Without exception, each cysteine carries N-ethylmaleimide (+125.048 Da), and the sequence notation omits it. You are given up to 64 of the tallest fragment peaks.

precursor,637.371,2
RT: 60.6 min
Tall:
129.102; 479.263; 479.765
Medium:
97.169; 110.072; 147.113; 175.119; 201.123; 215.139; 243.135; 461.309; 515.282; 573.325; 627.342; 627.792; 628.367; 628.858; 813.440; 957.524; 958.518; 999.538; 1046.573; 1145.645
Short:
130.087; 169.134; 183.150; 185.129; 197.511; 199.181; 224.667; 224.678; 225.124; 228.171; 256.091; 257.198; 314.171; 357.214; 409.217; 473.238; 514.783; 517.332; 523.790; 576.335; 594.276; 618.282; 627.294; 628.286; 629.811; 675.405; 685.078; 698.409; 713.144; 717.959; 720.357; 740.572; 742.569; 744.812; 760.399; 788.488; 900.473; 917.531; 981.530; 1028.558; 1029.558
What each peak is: y1 +K = 147.113; y4 +SVK = 461.309; y5 +D = 576.335; y6 +V = 675.405; y7 +L = 788.488; y8 +E = 917.531; y9 +E = 1046.573; y9++ = 523.790; y10 +V = 1145.645; y10++ = 573.325; b2 +KV = 228.171; b3 +E = 357.214; b6 +ELV = 698.409; b7 +D = 813.440; b8 +S = 900.473; b9 +V = 999.538; y1-H2O = 129.102; y1-NH3 = 130.087; y2-H2O = 257.198; y9-H2O = 1028.558; y9-H2O++ = 514.783; y9-NH3++ = 515.282; b9-H2O = 981.530; prec-H2O++ = 628.367; prec-NH3++ = 628.858; y9-H2O 13C = 1029.558
Proposed sequence: KVEELVDSVKK - secure, 99%
Calculated monoisotopic mass: 1272.7289 Da
Share of listed intensity explained: 48%
Observed mass: 1272.727 Da

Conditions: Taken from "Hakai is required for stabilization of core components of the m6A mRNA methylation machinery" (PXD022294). Taxonomy: Drosophila melanogaster. The protease here was trypsin. Spectra were acquired by HCD fragmentation; the instrument was Q Exactive Plus.